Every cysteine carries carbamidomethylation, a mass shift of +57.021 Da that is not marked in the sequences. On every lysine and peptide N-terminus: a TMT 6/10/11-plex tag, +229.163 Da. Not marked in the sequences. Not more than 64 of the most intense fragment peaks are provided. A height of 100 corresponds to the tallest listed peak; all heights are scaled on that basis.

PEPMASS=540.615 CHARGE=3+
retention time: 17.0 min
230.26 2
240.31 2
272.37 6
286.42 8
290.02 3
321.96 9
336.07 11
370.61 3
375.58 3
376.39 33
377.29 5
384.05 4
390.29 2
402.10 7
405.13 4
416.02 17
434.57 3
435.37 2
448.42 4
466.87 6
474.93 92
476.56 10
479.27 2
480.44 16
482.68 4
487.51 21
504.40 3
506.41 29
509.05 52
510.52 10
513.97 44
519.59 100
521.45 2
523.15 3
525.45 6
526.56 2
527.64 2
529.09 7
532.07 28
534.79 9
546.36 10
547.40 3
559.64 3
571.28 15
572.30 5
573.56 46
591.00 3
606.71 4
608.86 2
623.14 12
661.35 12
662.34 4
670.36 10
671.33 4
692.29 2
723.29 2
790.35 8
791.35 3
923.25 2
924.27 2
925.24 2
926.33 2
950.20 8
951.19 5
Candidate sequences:
- GM(ox)HVCEDAVK (0.99)
Modified residues: oxidation on M2
Formula: C62[13C]8H116N16[15N]2O21S2
Calculated mass: 1618.8213 Da
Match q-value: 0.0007
From protein: Numb-like protein (NUMBL, Q9Y6R0)
Measured neutral mass: 1618.823 Da
Fragment matches:
230.26 2 ?
240.31 2 ?
272.37 6 ?
286.42 8 b(3)^2+
290.02 3 ?
321.96 9 ?
336.07 11 b(4)^2+
370.61 3 ?
375.58 3 ?
376.39 33 y(1)
377.29 5 y(1) 13C
384.05 4 ?
390.29 2 ?
402.10 7 ?
405.13 4 ?
416.02 17 b(5)^2+ or b(2)-H2O
434.57 3 ?
435.37 2 ?
448.42 4 ?
466.87 6 ?
474.93 92 ?
476.56 10 ?
479.27 2 ?
480.44 16 b(6)^2+
482.68 4 ?
487.51 21 ?
504.40 3 ?
506.41 29 ?
509.05 52 ?
510.52 10 ?
513.97 44 ?
519.59 100 ?
521.45 2 ?
523.15 3 ?
525.45 6 y(7)^2+
526.56 2 ?
527.64 2 ?
529.09 7 ?
532.07 28 ?
534.79 9 precursor-H2O^3+
546.36 10 y(3)
547.40 3 y(3) 13C
559.64 3 ?
571.28 15 b(3)
572.30 5 b(3) 13C
573.56 46 b(8)^2+
591.00 3 ?
606.71 4 ?
608.86 2 ?
623.14 12 b(9)^2+
661.35 12 y(4)
662.34 4 y(4) 13C
670.36 10 b(4)
671.33 4 b(4) 13C
692.29 2 ?
723.29 2 ?
790.35 8 y(5)
791.35 3 y(5) 13C
923.25 2 ?
924.27 2 ?
925.24 2 ?
926.33 2 ?
950.20 8 ?
951.19 5 ?

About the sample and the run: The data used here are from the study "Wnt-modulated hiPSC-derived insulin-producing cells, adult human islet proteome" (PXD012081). Material from Homo sapiens was analysed. Conditions of this sample: run type: fraction series; material: hiPSC-derived pancreatic endocrine cells and adult pancreatic islets (mixed in TMT pool); extract: basic pH reversed-phase peptide fraction. Cleaved with trypsin. Peptides were fragmented with CID and the spectra were recorded on Orbitrap Fusion. Fragment masses are of low resolution, good to about 0.5 m/z.